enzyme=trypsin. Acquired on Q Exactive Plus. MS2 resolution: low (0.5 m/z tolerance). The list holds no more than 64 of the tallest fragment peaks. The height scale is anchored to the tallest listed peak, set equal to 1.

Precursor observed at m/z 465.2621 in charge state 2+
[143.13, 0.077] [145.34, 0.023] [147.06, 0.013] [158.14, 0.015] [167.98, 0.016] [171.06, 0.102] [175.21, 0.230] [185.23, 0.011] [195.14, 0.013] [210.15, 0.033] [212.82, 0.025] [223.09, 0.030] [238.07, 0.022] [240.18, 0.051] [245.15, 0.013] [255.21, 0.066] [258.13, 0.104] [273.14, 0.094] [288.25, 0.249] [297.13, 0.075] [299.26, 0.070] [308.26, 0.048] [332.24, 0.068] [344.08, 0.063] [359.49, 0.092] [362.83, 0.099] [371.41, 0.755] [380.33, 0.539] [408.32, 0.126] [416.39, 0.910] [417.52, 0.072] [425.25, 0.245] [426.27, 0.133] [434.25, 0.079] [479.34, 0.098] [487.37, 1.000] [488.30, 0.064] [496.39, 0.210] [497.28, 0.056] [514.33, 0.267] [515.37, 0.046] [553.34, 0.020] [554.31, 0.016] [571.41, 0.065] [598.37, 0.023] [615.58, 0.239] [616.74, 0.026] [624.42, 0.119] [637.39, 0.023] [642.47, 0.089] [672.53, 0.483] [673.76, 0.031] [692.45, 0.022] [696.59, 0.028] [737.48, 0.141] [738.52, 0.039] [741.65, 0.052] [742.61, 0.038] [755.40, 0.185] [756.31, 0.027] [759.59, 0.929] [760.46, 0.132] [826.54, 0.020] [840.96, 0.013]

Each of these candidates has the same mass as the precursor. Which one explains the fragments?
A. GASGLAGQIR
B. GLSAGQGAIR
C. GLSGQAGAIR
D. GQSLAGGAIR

Answer: C
b and y ions that find a matching peak: 7 for A, 14 for B, 16 for C and 9 for D.

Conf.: very strong, 99%
Matched peaks:
143.13,a2
171.06,b2
175.21,y1
240.18,b3-H2O
258.13,b3
288.25,y2
297.13,b4-H2O
308.26,y6^2
359.49,y3
371.41,y8-H2O^2
380.33,y8^2
416.39,y4
417.52,y4 13C
425.25,b5-H2O
487.37,y5
488.30,y5 13C
496.39,b6-H2O
514.33,b6
515.37,b6 13C
553.34,b7-H2O
571.41,b7
598.37,y6-NH3
615.58,y6
616.74,y6 13C
624.42,b8-H2O
642.47,b8
672.53,y7
737.48,b9-H2O
755.40,b9
756.31,b9 13C
759.59,y8
760.46,y8 13C